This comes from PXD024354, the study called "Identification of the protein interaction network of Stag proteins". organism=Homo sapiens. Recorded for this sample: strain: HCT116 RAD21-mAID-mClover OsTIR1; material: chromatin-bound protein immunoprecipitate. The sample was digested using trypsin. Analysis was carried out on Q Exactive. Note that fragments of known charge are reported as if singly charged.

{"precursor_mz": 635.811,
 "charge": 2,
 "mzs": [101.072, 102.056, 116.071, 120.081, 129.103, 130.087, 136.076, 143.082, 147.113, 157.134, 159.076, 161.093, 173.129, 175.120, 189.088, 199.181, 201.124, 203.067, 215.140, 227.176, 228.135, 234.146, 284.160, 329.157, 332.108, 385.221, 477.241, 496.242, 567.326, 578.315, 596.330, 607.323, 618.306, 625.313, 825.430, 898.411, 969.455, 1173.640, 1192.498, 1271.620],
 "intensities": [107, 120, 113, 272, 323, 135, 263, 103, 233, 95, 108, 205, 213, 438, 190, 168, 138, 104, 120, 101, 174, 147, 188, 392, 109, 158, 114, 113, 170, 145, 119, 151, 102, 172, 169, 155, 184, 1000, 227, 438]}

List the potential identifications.
  TSLADSSIFDSK (prob. 0.99)

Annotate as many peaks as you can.
129.103,y1-H2O
120.081,imm. F
147.113,y1
161.093,a2
189.088,b2
284.160,b3-H2O
969.455,y9
898.411,y8
234.146,y2
130.087,y1-NH3
496.242,y4

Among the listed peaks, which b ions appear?
b2.

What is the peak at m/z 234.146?
At m/z 234.146 the ion is y2, which denotes the last 2 residues (SK), charge 1+.

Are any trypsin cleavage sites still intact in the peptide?
Zero.

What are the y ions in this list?
y1, y2, y4, y8 and y9.